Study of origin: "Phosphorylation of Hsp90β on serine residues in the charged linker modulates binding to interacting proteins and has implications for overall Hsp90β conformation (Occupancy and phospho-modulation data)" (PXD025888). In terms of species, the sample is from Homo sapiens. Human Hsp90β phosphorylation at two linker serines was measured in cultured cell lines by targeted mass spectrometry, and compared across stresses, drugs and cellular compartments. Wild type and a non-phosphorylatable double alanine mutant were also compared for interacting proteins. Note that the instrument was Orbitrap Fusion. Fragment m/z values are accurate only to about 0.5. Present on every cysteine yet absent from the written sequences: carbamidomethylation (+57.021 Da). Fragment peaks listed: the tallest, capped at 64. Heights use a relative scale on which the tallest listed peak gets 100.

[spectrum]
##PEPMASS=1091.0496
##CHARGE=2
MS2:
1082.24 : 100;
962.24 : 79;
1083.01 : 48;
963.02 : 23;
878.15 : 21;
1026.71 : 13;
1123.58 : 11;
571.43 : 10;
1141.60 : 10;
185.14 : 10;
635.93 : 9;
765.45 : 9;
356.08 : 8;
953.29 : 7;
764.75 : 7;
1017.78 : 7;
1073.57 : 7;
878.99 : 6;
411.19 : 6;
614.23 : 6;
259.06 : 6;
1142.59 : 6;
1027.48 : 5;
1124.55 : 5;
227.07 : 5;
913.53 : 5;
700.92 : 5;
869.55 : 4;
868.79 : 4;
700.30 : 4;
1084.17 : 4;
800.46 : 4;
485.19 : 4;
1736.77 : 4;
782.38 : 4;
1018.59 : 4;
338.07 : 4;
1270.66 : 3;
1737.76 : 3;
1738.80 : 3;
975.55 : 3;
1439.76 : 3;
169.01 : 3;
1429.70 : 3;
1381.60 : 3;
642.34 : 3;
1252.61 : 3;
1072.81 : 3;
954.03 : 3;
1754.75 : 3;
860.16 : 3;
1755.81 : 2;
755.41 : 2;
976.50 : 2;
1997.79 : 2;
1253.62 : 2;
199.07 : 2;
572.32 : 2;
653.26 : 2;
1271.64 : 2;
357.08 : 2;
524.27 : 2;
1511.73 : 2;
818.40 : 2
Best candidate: EEPAPEEEEPLLLQR[+10.0083]PER[+10.0083]
Estimated confidence: 99%
Also possible: none
Modifications: a heavy SILAC label on R15 and a heavy SILAC label on R18 | Molecular formula: C81[13C]12H149N17[15N]8O34 | Calculated mass: 2180.0864 Da | Bonds covered: 12 of 17 | Protein match: U3 small nucleolar RNA-associated protein 14 homolog A (UTP14A, Q9BVJ6) | Location: 490-507 | Measured neutral mass: 2180.085 Da | Order taken from the database: P10-L12, L13-R15, P16-E17
Fragment annotation: 185.14 y1 | 259.06 b2 | 338.07 b3-H2O | 356.08 b3 | 357.08 b3 13C | 411.19 y3 | 524.27 b5 | 571.43 y9²⁺ | 635.93 y10²⁺ | 653.26 b6 | 700.30 y11²⁺ | 782.38 b7 | 800.46 y6-H2O | 818.40 y6 | 878.15 y14²⁺ | 962.24 y16²⁺ | 1026.71 y17²⁺ | 1082.24 precursor-H2O²⁺ | 1123.58 y9-H2O | 1141.60 y9 | 1142.59 y9 13C | 1252.61 y10-H2O | 1270.66 y10 | 1271.64 y10 13C | 1511.73 y12-NH3 | 1754.75 y14 | 1755.81 y14 13C